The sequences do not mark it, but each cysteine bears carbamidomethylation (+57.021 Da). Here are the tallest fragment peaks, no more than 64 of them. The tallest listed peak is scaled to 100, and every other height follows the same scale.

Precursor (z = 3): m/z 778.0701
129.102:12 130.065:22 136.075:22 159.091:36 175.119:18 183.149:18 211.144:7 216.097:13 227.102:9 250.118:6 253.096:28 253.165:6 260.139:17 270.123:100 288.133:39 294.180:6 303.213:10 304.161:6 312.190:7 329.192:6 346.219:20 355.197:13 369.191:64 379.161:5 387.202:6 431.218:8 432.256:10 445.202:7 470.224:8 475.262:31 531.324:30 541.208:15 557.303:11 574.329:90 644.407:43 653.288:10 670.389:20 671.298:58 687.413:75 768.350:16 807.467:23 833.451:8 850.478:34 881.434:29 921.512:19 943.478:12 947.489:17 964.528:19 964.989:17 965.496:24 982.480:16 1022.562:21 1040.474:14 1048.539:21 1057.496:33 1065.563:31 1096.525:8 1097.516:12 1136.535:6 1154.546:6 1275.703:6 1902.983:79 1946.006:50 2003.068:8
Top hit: WTVPEKDGGSPITNYIVEK(+43.01)R (strong, 90%)
PTMs: carbamylation on K19 | Theoretical neutral mass: 2331.1859 Da | Mass error: +1.1 ppm | Matched intensity: 64% | Residues whose order the peaks leave open: W1-T2, P4-S10
Fragment matches: y1 175.119, y2 346.219, y3 475.262, y4 574.329, y5 687.413, y6 850.478, y7 964.528, y8 1065.563, y10 1275.703, y17 1946.006, b2 288.133, b3 387.202, b10 1057.496, b11 1154.546, y2-NH3 329.192, y4-NH3 557.303, y5-NH3 670.389, y6-NH3 833.451, y7-NH3 947.489, y8-NH3 1048.539, y17-NH3++ 964.989, b2-H2O 270.123, b3-H2O 369.191, b10-NH3 1040.474, b11-H2O 1136.535, a2 260.139, int(PI-CO) 183.149, int(PI) 211.144, int(TN) 216.097, int(PE) 227.102, int(PIT-H2O) 294.180, int(PIT) 312.190, int(PEK) 355.197, int(TNY) 379.161, int(PEKD) 470.224, Y immonium 136.075, W immonium 159.091, y17-NH3++ iso1 965.496

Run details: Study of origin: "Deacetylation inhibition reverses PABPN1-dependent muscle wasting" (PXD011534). The sample originates from Mus musculus. Sample conditions: genotype: PABPN1 knockdown (shRNA); extract: acetyl-lysine peptide enrichment. Digestion protease: trypsin. The mass spectrometer was Q Exactive.